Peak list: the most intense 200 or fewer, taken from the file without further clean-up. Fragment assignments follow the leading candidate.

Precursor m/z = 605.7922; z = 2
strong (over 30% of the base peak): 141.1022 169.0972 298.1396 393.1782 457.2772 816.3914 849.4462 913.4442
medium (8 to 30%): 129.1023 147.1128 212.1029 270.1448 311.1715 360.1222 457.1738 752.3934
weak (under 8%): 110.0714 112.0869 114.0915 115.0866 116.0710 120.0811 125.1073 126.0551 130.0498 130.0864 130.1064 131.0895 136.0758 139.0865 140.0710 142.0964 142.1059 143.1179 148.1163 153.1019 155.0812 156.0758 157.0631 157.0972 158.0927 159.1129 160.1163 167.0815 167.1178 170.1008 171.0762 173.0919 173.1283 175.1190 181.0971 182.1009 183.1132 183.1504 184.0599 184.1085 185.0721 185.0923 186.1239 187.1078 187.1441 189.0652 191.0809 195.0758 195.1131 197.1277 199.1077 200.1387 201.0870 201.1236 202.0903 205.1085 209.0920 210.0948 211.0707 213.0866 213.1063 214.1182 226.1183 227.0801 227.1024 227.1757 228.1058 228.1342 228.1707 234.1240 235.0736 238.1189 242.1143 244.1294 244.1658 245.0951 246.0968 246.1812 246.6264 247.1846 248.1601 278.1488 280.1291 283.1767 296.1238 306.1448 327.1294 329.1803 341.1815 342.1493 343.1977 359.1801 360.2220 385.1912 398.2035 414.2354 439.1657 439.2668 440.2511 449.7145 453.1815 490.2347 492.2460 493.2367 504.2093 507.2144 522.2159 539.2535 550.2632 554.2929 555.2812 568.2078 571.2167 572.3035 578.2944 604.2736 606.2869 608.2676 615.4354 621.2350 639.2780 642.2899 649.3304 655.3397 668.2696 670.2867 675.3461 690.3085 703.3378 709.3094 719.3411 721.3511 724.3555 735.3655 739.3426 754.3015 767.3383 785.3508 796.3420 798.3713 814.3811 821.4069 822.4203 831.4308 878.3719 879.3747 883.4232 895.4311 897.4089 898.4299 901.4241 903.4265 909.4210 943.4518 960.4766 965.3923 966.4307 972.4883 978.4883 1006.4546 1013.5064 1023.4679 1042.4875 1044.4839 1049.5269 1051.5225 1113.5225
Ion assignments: 147.1128 -> y1; 246.1812 -> y2; 360.2220 -> y3; 457.2772 -> y4; 572.3035 -> y5; 719.3411 -> y6; 816.3914 -> y7; 913.4442 -> y8; 1042.4875 -> y9; 1113.5225 -> y10; 169.0972 -> b2; 298.1396 -> b3; 492.2460 -> b5; 639.2780 -> b6; 754.3015 -> b7; 129.1023 -> y1-H2O; 130.0864 -> y1-NH3; 228.1707 -> y2-H2O; 343.1977 -> y3-NH3; 439.2668 -> y4-H2O; 440.2511 -> y4-NH3; 554.2929 -> y5-H2O; 555.2812 -> y5-NH3; 655.3397 -> y6-CH4SO; 752.3934 -> y7-CH4SO; 849.4462 -> y8-CH4SO; 895.4311 -> y8-H2O; 978.4883 -> y9-CH4SO; 1049.5269 -> y10-CH4SO; 280.1291 -> b3-H2O; 690.3085 -> b7-CH4SO; 141.1022 -> a2; 270.1448 -> a3; 167.1178 -> int PP-CO; 173.0919 -> int AE-CO; 184.1085 -> int PN-CO; 185.0923 -> int DP-CO; 186.1239 -> int NV-CO; 195.1131 -> int PP; 199.1077 -> int EP-CO; 201.0870 -> int AE; 209.0920 -> int EP-H2O; 212.1029 -> int PN; 213.0866 -> int DP; 214.1182 -> int NV; 227.1024 -> int EP; 245.0951 -> int PM[Oxidation]; 311.1715 -> int PNV; 327.1294 -> int DPN; 342.1493 -> int PPM[Oxidation]; 360.1222 -> int PM[Oxidation]D; 457.1738 -> int PPM[Oxidation]D; 571.2167 -> int PM[Oxidation]DPN; 668.2696 -> int PPM[Oxidation]DPN; 670.2867 -> int PM[Oxidation]DPNV; 130.1064 -> y1-H2O M+1; 131.0895 -> y1-NH3 M+1; 142.1059 -> a2 M+1; 148.1163 -> y1 M+1; 170.1008 -> b2 M+1; 202.0903 -> int AE M+1; 210.0948 -> int EP-H2O M+1; 213.1063 -> int PN M+1; 228.1058 -> int EP M+1; 246.0968 -> int PM[Oxidation] M+1; 247.1846 -> y2 M+1
Leading candidate: PAEPPM[Oxidation]DPNVK
Conf.: 0.95
Alternative assignments: PAEPP[Oxidation]MDPNVK (0.05)
Modifications: oxidation on M6 | Formula: C52H83N13O18S | Calculated mass: 1209.5700 Da | Precursor error: -0.1 ppm | Explained intensity: 82% | Backbone bonds with an ion: 10 of 10 | Precursor neutral mass: 1209.570 Da | Order taken from the database: none

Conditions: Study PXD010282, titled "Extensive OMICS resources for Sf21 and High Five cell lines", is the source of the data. Organisms in this study: Spodoptera frugiperda and Trichoplusia ni. Sample details: strain: Sf21; material: cells; extract: tryptic peptides, high pH reversed-phase prefractionated; method: MaxQuant Andromeda peak list, HCD FTMS. Enzyme: trypsin. The software merged each recognised isotope cluster into one peak at charge 1.